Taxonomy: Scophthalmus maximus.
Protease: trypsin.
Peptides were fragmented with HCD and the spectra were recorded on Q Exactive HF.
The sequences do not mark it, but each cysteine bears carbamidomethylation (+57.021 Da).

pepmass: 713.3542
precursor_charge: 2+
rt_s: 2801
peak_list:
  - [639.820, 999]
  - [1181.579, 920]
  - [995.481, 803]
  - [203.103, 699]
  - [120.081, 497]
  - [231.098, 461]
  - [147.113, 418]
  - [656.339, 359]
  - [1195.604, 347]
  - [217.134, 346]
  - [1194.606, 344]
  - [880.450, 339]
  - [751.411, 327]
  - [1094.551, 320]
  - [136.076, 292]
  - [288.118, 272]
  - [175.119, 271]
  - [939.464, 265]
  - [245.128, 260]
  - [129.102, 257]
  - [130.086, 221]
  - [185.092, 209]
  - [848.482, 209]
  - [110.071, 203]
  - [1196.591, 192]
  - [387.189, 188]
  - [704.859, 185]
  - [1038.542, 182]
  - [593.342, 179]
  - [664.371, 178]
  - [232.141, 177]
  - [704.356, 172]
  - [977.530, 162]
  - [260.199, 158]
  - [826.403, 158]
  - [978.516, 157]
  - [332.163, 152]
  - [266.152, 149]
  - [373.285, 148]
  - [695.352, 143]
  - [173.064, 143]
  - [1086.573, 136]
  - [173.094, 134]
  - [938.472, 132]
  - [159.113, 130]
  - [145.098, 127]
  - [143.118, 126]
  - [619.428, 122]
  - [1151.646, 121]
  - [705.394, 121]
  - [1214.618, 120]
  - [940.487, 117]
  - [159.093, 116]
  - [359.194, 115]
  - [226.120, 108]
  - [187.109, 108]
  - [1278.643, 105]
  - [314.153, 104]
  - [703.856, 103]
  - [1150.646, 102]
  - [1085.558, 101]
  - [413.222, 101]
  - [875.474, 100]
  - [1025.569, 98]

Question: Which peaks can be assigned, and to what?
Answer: 175.119 y1 +R, 232.141 y2 +G, 593.342 y5 +TFI, 664.371 y6 +A, 751.411 y7 +S, 880.450 y8 +E, 995.481 y9 +D, 1094.551 y10 +V, 1181.579 y11 +S, 1278.643 y12 +P, 639.820 y12++, 245.128 b2 +FP, 332.163 b3 +S, 314.153 b3-H2O, 413.222 b4-H2O, 217.134 a2, 704.356 precursor-H2O++, 145.098 int(AT-CO), 159.113 int(SV-CO), 173.094 int(AT), 185.092 int(PS), 187.109 int(SV), 288.118 int(ESA), 120.081 imm. F, 704.859 precursor-H2O++ M+1

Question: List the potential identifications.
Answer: FPSVDESATFIGR
Estimated probability: 99%

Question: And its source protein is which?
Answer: WASH complex subunit 5 (washc5, A0A8D2ZZ58), residues 811 to 823 (not unique: other genes encoding it, 1).

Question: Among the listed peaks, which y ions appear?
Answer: y1, y2, y5, y6, y7, y8, y9, y10, y11 and y12.

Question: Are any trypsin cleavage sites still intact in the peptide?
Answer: No, none.

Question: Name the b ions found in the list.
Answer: b2 and b3.